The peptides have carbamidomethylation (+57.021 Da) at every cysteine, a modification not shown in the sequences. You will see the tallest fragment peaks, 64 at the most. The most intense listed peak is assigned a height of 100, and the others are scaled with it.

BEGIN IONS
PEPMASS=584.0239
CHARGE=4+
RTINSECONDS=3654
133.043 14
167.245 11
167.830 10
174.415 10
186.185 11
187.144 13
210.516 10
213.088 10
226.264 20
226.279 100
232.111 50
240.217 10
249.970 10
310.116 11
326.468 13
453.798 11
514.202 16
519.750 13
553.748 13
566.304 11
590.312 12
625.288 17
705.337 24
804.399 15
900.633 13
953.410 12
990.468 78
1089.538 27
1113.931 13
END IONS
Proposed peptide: GFHGDLNETICVGEVDEEGKK (0.90)
Chemical formula: C98H153N27O37S
Mass error: +1.0 ppm
Explained intensity: 37%
Protein: Methionine aminopeptidase (CHLRE_06g279750v5, A8J1Z0)
Location: 222-242
Measured neutral mass: 2332.066 Da
Order taken from the database: G1-D5, L6-I10, G13-E14, E17-K21
Ion assignments: 133.043 is imm. C(cam); 514.202 is b5; 590.312 is y5; 625.288 is y11^2; 705.337 is y6; 804.399 is y7; 953.410 is b9-H2O; 990.468 is y9; 1089.538 is y10

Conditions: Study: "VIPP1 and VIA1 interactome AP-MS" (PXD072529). Species in the dataset: Synechocystis sp. PCC 6803 and Chlamydomonas reinhardtii. Recorded for this sample: extract: co-immunoprecipitation eluate, in-gel trypsin digest. For digestion, trypsin was used. Acquired with HCD fragmentation.